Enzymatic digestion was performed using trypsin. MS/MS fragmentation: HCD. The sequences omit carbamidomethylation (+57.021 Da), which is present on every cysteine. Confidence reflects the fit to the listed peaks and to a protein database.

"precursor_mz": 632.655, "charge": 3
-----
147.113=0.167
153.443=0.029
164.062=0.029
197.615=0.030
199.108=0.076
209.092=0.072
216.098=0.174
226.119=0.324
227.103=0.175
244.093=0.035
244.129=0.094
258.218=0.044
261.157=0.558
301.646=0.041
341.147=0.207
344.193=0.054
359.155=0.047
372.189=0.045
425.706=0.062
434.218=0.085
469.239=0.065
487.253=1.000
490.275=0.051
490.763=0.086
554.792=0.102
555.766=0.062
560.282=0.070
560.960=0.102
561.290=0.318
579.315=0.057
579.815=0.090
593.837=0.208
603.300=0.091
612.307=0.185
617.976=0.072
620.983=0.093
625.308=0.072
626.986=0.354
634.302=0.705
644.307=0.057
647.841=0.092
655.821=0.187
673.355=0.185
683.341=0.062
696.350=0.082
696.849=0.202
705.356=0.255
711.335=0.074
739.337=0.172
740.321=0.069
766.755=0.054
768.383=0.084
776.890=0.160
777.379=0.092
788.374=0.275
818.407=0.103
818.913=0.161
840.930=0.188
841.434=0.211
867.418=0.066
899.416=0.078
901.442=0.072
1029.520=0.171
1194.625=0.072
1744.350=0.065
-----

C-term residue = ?
Lysine [K].

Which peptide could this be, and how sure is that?
1. TNKEEHKLQDSVPENK | 0.99

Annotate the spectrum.
487.25: y4
261.16: y2
626.99: parent-NH3³⁺
788.37: y7
705.36: b12²⁺
841.43: y14²⁺ isotope
341.15: PEN internal
696.85: b12-NH3²⁺
840.93: y14²⁺
655.82: b11²⁺
612.31: b10²⁺
673.36: y6
227.10: PE internal
216.10: b2
739.34: b6
1029.52: y9
147.11: y1
818.91: b14²⁺ isotope
776.89: y13²⁺
818.41: b14²⁺
560.96: y14³⁺
554.79: b9²⁺
244.13: y4²⁺
647.84: y11²⁺
603.30: b10-H2O²⁺
490.76: b8²⁺
434.22: b7²⁺
768.38: y13-NH3²⁺
696.35: b12-H2O²⁺
899.42: y8-NH3
199.11: PE-CO internal
209.09: PE-H2O internal
469.24: y4-H2O
425.71: b7-NH3²⁺
579.32: y10²⁺
344.19: b3
372.19: y3-H2O
301.65: b5²⁺
244.09: QD internal